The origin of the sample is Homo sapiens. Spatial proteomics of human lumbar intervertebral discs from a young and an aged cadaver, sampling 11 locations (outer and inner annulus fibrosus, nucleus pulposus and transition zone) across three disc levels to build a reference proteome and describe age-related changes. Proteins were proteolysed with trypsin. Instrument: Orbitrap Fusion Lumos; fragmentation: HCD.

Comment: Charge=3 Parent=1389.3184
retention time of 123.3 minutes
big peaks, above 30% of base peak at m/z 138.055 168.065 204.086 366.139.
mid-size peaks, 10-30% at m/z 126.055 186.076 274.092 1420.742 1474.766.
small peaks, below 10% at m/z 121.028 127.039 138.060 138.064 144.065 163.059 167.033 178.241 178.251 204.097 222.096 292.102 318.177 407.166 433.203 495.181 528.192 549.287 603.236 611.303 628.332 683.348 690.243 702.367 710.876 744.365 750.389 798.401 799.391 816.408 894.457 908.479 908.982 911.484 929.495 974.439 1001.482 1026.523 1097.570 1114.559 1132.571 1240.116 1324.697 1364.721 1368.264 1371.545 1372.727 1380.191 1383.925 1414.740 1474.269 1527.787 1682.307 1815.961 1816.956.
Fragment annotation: 318.177 is y3 | 433.203 is y4 | 683.348 is y6 | 1026.523 is y9 | 1420.742 is y13 | 710.876 is y13++ | 1815.961 is y17 | 908.479 is y17++ | 628.332 is b6 | 816.408 is b8 | 929.495 is b9 | 1324.697 is b13 | 702.367 is y13-NH3++ | 611.303 is b6-NH3 | 798.401 is b8-H2O | 799.391 is b8-NH3 | 911.484 is b9-H2O | 138.055 is HexNAc fragment oxonium | 144.065 is HexNAc fragment oxonium | 168.065 is HexNAc-2H2O oxonium | 186.076 is HexNAc-H2O oxonium | 204.086 is HexNAc oxonium | 366.139 is HexHexNAc oxonium | 528.192 is Hex2HexNAc oxonium | 1372.727 is Y0++ | 1474.269 is Y1++ | 908.982 is y17++ isotope | 1474.766 is Y1++ isotope | 1816.956 is y17 isotope
Sequence: IADTNITSIPQGLPPSLTELHLDGNK, glycosylated (about 1419 Da of glycan, composition uncertain), taking the precursor as the M+2 isotope peak - 90%
Precursor neutral mass: 4164.933 Da